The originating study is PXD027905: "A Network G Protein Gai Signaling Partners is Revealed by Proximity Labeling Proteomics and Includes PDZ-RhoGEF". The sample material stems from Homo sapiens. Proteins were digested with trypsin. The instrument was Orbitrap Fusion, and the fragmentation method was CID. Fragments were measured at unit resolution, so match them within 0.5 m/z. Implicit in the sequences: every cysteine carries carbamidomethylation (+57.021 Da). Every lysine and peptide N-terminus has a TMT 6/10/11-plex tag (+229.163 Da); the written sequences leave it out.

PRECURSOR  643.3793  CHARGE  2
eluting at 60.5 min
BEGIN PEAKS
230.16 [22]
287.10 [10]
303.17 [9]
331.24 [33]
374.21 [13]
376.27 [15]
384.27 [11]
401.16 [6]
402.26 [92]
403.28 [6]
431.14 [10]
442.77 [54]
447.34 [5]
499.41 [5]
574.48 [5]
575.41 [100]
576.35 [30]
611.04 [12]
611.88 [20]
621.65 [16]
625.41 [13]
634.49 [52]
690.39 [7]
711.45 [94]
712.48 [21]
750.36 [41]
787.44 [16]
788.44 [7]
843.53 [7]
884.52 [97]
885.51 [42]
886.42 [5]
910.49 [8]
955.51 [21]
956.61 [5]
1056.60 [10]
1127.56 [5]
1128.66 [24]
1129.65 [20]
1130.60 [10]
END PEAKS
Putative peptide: TAPPDGAAK
Est. probability: 99%
Formula: C51[13C]8H98N12[15N]2O17 | Error: -0.2 ppm | Intensity explained: 80% | Bonds covered: 7 of 8 | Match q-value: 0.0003 | Protein: G protein-regulated inducer of neurite outgrowth 1 (GPRIN1, Q7Z2K8) | Location: 973-981 | Species: Homo sapiens
Ion assignments: 303.17 = a1; 331.24 = b1; 374.21 = a2; 376.27 = y1; 384.27 = b2-H2O; 402.26 = b2; 403.28 = b2 iso1; 442.77 = y7++; 447.34 = y2; 499.41 = b3; 575.41 = y4; 576.35 = y4 iso1; 634.49 = parent-H2O++; 690.39 = y5; 711.45 = b5; 712.48 = b5 iso1; 750.36 = b6-H2O; 787.44 = y6; 788.44 = y6 iso1; 884.52 = y7; 885.51 = y7 iso1; 910.49 = b8; 955.51 = y8; 956.61 = y8 iso1